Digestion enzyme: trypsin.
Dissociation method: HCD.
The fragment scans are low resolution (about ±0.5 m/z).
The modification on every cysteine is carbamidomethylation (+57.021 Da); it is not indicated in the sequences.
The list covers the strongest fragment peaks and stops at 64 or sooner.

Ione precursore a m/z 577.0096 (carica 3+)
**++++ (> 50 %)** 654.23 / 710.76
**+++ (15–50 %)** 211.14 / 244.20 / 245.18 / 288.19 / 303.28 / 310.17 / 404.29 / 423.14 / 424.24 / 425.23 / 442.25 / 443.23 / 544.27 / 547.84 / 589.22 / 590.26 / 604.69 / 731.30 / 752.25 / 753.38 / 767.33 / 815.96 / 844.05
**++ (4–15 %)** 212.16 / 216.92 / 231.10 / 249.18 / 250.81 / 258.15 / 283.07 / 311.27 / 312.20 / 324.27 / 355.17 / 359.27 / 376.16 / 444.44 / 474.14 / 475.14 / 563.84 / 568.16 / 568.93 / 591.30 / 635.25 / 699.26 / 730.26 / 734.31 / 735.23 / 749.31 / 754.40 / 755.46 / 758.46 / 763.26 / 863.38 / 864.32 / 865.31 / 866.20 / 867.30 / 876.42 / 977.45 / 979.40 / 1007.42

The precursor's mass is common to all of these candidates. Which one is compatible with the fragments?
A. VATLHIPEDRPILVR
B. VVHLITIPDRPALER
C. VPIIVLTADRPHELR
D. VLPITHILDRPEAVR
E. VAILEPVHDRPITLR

It is C, VPIIVLTADRPHELR. b and y ion matches: 6 for A, 2 for B, 11 for C, 8 for D and 4 for E.

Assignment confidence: high
Peak identities: y2 (288.19); y9 2+ (547.84); y10 2+ (604.69); y11 2+ (654.23); y12 2+ (710.76); y12 3+ (474.14); y13 2+ (767.33); b3 (310.17); b4 (423.14); b6 (635.25); b8 2+ or y6 2+ (404.29)